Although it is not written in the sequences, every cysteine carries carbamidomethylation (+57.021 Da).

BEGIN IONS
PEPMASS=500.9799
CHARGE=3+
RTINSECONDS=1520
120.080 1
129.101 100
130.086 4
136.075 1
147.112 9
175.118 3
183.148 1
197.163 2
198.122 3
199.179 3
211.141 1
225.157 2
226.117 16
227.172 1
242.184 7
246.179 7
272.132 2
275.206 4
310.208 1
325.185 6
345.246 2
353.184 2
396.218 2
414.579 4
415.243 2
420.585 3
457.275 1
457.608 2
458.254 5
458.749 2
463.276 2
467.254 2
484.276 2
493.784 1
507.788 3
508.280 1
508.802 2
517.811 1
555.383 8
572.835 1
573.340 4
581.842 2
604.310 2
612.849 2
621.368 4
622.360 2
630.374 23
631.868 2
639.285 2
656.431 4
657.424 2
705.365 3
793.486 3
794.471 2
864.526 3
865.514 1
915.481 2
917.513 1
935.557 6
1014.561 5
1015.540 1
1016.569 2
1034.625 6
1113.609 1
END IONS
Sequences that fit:
* LKPQVAAHTPLVVK: 99%
PTMs: none; Molecular formula: C70H121N19O17; Calculated monoisotopic mass: 1499.9188 Da; Precursor error: -0.6 ppm; Intensity explained: 68%; Bond coverage: 11 of 13; Protein: Probable glutamine--tRNA ligase (qars-1, O62431); Protein positions: 58-71; Species: Caenorhabditis elegans; Neutral mass: 1499.918 Da; Order not fixed by the main ion series: L1-K2, P10-L11
Annotation:
y_1-18 129.101
y_1-17 130.086
y_1 147.112
b_2-17 225.157
b_2 242.184
y_2 246.179
internal-PLV 310.208
internal-PQV 325.185
y_3 345.246
internal-PQVA 396.218
y_12^3 420.585
internal-PQVAA 467.254
y_10^2 517.811
y_5 555.383
y_11-18^2 572.835
y_11-17^2 573.340
y_11^2 581.842
y_12-18^2 621.368
y_12^2 630.374
y_6 656.431
y_7 793.486
y_8 864.526
y_9 935.557
y_10 1034.625

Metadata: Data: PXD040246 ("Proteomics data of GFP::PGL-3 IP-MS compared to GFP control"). Sample origin: Caenorhabditis elegans. Conditions of this sample: material: embryos; treatment: heat stress (26 °C); extract: GFP-Trap immunoprecipitation. The protein sample was treated with trypsin for digestion. Spectra were acquired by HCD fragmentation; the instrument was Orbitrap Exploris 480.